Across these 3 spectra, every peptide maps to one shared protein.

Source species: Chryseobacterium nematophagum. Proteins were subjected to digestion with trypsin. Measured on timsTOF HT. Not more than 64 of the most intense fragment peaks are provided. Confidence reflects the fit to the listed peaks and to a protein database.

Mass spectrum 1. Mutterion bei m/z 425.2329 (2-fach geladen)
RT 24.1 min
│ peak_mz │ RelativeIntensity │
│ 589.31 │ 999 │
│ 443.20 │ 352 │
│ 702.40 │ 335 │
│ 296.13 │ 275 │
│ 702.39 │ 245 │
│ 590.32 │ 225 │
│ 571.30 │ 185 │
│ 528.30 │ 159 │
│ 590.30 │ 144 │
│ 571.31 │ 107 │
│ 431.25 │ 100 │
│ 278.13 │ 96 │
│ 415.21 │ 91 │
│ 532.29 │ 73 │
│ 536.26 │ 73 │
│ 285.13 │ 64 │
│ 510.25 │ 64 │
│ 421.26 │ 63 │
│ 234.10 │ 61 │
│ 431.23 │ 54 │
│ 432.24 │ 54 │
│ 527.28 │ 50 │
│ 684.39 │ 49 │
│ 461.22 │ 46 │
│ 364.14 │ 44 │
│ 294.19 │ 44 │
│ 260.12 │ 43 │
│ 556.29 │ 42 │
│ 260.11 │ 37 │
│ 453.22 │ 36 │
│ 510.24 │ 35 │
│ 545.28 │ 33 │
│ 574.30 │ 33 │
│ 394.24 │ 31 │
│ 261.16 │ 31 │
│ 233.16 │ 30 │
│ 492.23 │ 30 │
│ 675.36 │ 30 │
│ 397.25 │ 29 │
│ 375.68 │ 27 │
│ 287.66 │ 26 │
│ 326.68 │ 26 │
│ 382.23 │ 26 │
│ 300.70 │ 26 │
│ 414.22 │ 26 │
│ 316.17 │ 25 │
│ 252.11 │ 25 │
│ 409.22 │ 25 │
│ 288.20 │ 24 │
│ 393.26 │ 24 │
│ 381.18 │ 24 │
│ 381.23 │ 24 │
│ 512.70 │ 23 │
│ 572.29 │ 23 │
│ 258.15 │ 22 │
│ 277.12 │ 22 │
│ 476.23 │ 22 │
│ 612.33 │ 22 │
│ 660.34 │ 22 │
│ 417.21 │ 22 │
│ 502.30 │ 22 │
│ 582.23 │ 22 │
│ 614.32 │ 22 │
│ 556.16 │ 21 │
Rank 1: FIGTHFK, almost certain
Assigned peaks: 589.31 (y5) | 443.20 (internal-GTHF) | 702.40 (y6) | 296.13 (internal-GTH) | 571.30 (y5-H2O) | 528.30 (a5) | 431.25 (y3) | 278.13 (internal-GTH-H2O) | 532.29 (y4) | 684.39 (y6-H2O) | 294.19 (y2) | 556.29 (b5) | 261.16 (b2) | 233.16 (a2) | 409.22 (internal-IGTH) | 572.29 (y5-NH3)

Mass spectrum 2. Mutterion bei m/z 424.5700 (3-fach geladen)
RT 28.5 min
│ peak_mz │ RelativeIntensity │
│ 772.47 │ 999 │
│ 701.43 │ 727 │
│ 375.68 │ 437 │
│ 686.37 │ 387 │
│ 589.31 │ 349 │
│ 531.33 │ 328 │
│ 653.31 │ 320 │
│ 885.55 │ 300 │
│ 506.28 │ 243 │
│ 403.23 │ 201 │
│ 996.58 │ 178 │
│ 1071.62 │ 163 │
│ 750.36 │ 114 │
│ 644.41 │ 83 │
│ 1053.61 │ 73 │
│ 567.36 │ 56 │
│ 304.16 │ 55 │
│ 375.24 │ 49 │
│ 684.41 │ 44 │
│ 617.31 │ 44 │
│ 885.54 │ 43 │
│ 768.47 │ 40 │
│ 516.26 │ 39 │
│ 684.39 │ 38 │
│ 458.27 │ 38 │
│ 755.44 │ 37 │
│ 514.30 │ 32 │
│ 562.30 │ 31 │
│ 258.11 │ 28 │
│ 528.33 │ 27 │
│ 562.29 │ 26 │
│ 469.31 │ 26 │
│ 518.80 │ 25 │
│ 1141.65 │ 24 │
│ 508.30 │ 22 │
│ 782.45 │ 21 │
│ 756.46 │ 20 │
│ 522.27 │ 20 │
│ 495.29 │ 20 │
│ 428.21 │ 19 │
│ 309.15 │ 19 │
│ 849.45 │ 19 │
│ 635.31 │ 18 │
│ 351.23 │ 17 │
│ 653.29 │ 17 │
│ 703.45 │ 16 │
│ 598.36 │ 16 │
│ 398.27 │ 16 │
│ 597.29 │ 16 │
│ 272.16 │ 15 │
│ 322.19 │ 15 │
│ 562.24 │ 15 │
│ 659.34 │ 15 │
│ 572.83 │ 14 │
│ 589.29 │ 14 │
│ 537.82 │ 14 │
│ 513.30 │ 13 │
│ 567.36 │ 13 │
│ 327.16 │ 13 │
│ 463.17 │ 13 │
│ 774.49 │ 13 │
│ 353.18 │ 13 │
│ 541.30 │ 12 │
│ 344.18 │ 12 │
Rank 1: EAGEIAGLKVER, almost certain
Assigned peaks: 772.47 (y7) | 701.43 (y6) | 531.33 (y4) | 885.55 (y8) | 403.23 (y3) | 996.58 (y9-H2O) | 1071.62 (y10) | 644.41 (y5) | 1053.61 (y10-H2O) | 304.16 (y2) | 684.41 (y6-NH3) | 755.44 (y7-NH3) | 514.30 (y4-NH3) | 258.11 (b3)

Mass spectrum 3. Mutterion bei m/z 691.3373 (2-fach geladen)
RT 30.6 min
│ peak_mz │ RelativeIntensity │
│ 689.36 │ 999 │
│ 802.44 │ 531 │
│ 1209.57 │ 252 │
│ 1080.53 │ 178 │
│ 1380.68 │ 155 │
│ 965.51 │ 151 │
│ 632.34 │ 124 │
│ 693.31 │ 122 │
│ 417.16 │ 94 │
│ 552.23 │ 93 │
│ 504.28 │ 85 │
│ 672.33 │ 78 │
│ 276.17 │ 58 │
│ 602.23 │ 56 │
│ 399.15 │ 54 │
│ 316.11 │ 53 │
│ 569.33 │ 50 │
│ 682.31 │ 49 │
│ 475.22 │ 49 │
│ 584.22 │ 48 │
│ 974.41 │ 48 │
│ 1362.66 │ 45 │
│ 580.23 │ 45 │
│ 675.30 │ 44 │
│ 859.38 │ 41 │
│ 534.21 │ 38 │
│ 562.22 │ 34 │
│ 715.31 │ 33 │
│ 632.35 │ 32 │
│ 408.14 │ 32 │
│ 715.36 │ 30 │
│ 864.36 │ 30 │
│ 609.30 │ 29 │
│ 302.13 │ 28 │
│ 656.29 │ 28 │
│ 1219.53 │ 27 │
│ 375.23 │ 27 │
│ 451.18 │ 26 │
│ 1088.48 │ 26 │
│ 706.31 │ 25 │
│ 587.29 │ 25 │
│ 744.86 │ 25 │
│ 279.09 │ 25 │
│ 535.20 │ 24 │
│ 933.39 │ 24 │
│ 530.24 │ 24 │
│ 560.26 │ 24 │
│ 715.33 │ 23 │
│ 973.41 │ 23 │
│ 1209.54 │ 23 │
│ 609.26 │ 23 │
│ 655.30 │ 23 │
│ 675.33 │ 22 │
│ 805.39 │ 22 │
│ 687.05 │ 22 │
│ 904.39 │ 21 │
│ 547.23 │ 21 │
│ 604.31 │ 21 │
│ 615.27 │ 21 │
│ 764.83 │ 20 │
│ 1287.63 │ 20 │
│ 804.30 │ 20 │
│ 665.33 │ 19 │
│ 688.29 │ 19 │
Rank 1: TAEDYLGQEVTR, almost certain
Assigned peaks: 689.36 (y6) | 802.44 (y7) | 1209.57 (y10) | 1080.53 (y9) | 965.51 (y8) | 632.34 (y5) | 693.31 (b6) | 417.16 (b4) | 552.23 (a5) | 504.28 (y4) | 672.33 (y6-NH3) | 276.17 (y2) | 399.15 (b4-H2O) | 580.23 (b5) | 675.30 (b6-H2O) | 562.22 (b5-H2O) | 408.14 (internal-EDY) | 302.13 (b3) | 1088.48 (b10-H2O)

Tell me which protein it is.
Chaperone protein DnaK (dnaK, A0A3M7LBM4).

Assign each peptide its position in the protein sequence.
FIGTHFK (72-78), TAEDYLGQEVTR (124-135), EAGEIAGLKVER (154-165).

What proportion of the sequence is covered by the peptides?
5% (31 of 630 residues).